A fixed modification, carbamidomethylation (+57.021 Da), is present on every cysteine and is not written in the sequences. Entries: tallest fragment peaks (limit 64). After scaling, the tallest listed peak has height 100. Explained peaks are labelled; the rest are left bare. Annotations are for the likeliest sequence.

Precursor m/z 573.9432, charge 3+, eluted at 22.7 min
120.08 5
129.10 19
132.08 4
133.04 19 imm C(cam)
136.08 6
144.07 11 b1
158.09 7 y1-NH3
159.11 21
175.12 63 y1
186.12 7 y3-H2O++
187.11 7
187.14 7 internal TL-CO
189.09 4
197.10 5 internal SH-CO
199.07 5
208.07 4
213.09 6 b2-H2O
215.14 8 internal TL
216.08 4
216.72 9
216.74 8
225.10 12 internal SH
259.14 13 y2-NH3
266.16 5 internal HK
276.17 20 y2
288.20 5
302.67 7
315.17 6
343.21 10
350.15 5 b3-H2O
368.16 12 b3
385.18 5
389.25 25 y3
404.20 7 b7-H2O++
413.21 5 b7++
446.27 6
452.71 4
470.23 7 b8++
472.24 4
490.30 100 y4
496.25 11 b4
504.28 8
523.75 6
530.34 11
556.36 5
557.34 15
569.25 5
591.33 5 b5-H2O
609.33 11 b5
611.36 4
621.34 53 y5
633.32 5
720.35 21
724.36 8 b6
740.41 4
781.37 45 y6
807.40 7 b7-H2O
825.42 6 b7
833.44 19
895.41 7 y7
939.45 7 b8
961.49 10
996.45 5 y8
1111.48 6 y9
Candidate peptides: {"(ac)-TSHKIDTNCMTLTR": 0.99}
Modifications: acetylation on the N-terminus; Formula: C69H118N22O25S2; Calculated mass: 1718.8080 Da; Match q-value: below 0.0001; Measured neutral mass: 1718.808 Da; Stretches of unproven order: S2-H3

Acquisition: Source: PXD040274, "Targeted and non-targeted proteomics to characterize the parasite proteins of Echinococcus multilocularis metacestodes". In terms of species, the sample is from Echinococcus multilocularis. Vesicle tissue lysed in 8 M urea, reduced, alkylated, short SDS-PAGE, lane cut into five slices, in-gel trypsin digestion; nanoLC C18 40-min gradient on Q Exactive, data-dependent top-10 label-free acquisition. Protease: trypsin. Fragmentation was carried out by HCD.